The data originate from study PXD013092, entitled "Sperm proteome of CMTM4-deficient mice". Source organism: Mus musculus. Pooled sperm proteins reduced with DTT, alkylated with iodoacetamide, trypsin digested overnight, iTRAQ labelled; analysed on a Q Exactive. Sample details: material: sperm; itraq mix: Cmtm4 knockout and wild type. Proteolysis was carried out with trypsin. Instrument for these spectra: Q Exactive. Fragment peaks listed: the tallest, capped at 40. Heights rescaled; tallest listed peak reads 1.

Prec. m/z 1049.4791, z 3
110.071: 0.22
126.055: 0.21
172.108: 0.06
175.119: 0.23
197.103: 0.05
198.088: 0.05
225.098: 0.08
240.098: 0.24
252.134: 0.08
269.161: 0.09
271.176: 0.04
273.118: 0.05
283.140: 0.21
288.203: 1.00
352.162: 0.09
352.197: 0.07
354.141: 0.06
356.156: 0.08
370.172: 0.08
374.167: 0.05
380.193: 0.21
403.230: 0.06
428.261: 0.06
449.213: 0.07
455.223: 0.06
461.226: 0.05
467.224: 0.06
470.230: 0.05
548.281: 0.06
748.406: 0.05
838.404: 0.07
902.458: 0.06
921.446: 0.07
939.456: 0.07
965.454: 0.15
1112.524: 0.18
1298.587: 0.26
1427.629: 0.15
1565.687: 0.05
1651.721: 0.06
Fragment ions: y1 = 175.119 | y2 = 288.203 | y3 = 403.230 | y6 = 748.406 | y8 = 965.454 | y9 = 1112.524 | y11 = 1298.587 | y12 = 1427.629 | y14 = 1651.721 | y2-NH3 = 271.176 | b2-H2O = 240.098 | internal-SH-CO = 197.103 | internal-SH = 225.098 | internal-PPG = 252.134 | internal-GQS = 273.118 | internal-PGQ = 283.140 | internal-ESH = 354.141 | internal-PGQS = 370.172 | internal-SANT = 374.167 | internal-PPGQ = 380.193 | internal-PPGQS = 467.224 | imm H = 110.071
Call: [Acetyl]-TNPPGQSVSANTVAESHEGEFGC[Carbamidomethyl]TLMDLR - 0.90
Mods: acetylation on the N-terminus and carbamidomethylation on C23
Elemental formula: C130H204N38O49S2
Precursor error: +2.3 ppm
Intensity explained: 73%
Bond coverage: 9 of 28
Protein match: Plasma membrane calcium-transporting ATPase 4 (Atp2b4, Q6Q477)
Position in protein: 2-30